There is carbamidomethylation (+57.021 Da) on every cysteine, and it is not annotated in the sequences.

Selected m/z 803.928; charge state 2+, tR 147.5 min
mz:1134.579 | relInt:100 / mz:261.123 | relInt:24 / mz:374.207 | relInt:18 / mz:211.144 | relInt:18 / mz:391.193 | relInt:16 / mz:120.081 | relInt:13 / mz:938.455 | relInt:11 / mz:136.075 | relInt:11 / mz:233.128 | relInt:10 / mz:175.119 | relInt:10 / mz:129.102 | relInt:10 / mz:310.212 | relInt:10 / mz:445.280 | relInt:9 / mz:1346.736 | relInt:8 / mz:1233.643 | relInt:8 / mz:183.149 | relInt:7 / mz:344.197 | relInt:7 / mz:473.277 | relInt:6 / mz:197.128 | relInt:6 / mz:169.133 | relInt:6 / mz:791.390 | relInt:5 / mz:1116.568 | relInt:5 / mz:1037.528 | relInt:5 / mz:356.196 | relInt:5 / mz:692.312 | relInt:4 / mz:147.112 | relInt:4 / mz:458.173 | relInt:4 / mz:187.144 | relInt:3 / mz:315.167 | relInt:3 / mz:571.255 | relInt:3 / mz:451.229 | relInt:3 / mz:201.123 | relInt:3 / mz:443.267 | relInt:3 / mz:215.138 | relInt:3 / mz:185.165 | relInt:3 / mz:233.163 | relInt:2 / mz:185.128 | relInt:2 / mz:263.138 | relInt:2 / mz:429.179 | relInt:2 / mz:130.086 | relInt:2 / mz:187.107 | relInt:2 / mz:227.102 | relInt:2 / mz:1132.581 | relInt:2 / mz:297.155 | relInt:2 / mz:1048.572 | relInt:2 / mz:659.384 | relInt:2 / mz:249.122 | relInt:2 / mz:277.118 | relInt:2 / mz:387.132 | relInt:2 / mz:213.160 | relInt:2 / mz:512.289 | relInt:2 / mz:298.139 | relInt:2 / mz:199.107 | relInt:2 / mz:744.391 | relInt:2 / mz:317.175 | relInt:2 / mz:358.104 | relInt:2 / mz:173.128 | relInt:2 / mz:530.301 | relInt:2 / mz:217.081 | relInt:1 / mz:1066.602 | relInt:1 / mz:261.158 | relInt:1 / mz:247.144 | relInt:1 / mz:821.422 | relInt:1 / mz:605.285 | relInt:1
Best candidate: YPLVPVFVSVDSER
Match probability: 0.99
Not ruled out: nothing close
Modifications: none
Chemical formula: C75H115N17O22
Bond coverage: 10 of 13
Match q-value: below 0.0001
Protein match: Sco1-related (A0A3Q0KE99)
Peaks accounted for:
1134.58: y10
261.12: b2
374.21: b3
211.14: int. PL
391.19: y3
120.08: imm. F
938.46: y8
136.08: imm. Y
233.13: a2
175.12: y1
310.21: int. PLV
445.28: a4
1346.74: y12
1233.64: y11
183.15: int. PL-CO
344.20: int. PVF
473.28: b4
197.13: int. VP
169.13: int. VP-CO
791.39: y7
1116.57: y10-H2O
1037.53: y9
356.20: b3-H2O
692.31: y6
443.27: int. VPVF
185.17: int. LV-CO
187.11: int. VS
213.16: int. LV
217.08: int. SE
247.14: int. VF
605.29: y5

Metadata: Sample: Schistosoma mansoni. The sample: material: male head; time: adult, 45 days after mouse infection; sex: male. Digestion was done with trypsin.